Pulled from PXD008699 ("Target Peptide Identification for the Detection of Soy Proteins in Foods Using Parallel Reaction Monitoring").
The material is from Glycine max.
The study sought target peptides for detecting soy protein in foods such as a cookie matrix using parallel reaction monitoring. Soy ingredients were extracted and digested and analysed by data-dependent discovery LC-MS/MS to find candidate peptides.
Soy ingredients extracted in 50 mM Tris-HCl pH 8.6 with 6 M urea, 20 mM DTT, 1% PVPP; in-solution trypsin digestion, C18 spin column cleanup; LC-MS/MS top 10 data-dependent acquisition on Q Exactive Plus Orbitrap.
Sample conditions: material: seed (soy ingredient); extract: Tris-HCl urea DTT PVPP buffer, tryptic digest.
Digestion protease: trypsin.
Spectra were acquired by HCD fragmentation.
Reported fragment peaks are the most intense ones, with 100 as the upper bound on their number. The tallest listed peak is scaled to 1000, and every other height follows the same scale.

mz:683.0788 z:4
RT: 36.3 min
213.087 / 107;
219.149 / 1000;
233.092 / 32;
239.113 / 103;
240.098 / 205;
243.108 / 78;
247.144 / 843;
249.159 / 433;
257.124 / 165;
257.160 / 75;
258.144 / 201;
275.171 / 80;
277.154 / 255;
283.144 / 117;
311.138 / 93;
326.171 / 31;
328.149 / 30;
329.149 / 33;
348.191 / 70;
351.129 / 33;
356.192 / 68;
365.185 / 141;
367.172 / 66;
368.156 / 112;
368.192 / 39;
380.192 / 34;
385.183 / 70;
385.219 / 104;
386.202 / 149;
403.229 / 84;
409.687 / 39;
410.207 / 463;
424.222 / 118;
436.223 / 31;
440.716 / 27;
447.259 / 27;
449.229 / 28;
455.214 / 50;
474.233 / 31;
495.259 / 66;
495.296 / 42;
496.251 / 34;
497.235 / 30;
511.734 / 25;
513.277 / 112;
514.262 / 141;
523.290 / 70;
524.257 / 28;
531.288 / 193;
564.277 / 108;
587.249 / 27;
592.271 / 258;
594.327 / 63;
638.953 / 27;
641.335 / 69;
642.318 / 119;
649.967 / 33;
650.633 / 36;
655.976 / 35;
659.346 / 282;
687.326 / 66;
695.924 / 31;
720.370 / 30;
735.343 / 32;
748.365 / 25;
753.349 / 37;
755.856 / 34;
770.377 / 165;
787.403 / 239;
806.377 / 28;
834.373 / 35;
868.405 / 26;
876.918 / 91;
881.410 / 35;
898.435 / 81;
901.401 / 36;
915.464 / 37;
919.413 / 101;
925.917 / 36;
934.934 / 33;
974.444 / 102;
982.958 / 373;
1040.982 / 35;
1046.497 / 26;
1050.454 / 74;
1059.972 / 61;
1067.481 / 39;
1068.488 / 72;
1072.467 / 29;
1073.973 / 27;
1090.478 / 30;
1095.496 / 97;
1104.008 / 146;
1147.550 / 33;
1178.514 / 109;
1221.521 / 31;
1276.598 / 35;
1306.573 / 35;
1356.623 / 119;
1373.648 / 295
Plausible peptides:
1) VFYLAGNPDIEHPETMQQQQQQK - near certain, 99%
PTMs: none
Mass error: -2.0 ppm
Matched intensity: 79%
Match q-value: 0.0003
Precursor neutral mass: 2728.286 Da
Residues the ladder does not order: V1-F2, G6-N7, P8-D9, I10-E11, Q22-K23
Ion assignments: 213.09 = PD internal | 219.15 = a2 | 243.11 = AGN internal | 247.14 = b2 | 249.16 = YL-CO internal | 257.12 = QQ internal | 257.16 = y2-H2O | 258.14 = y2-NH3 | 275.17 = y2 | 277.15 = YL internal | 283.14 = FY-CO internal | 311.14 = FY internal | 326.17 = PDI internal | 328.15 = PET internal | 348.19 = YLA internal | 356.19 = LAGN internal | 380.19 = IEH internal | 385.18 = QQQ internal | 385.22 = y3-H2O | 386.20 = y3-NH3 | 403.23 = y3 | 410.21 = b3 | 424.22 = FYL internal | 455.21 = PDIE internal | 495.26 = FYLA internal | 495.30 = a4 | 513.28 = y4-H2O | 514.26 = y4-NH3 | 523.29 = b4 | 531.29 = y4 | 587.25 = PETMQ internal | 592.27 = PDIEH internal | 594.33 = b5 | 642.32 = y5-NH3 | 659.35 = y5 | 687.33 = y11²⁺ | 748.37 = b7-NH3 | 755.86 = y12²⁺ | 770.38 = y6-NH3 | 787.40 = y6 | 868.41 = y14-NH3²⁺ | 876.92 = y14²⁺ | 898.44 = y7-NH3 | 915.46 = y7 | 925.92 = y15-NH3²⁺ | 974.44 = y16-NH3²⁺ | 982.96 = y16²⁺ | 1046.50 = y8 | 1059.97 = y18-NH3²⁺ | 1068.49 = y18²⁺ | 1095.50 = y19-NH3²⁺ | 1104.01 = y19²⁺ | 1147.55 = y9 | 1276.60 = y10 | 1356.62 = y11-NH3 | 1373.65 = y11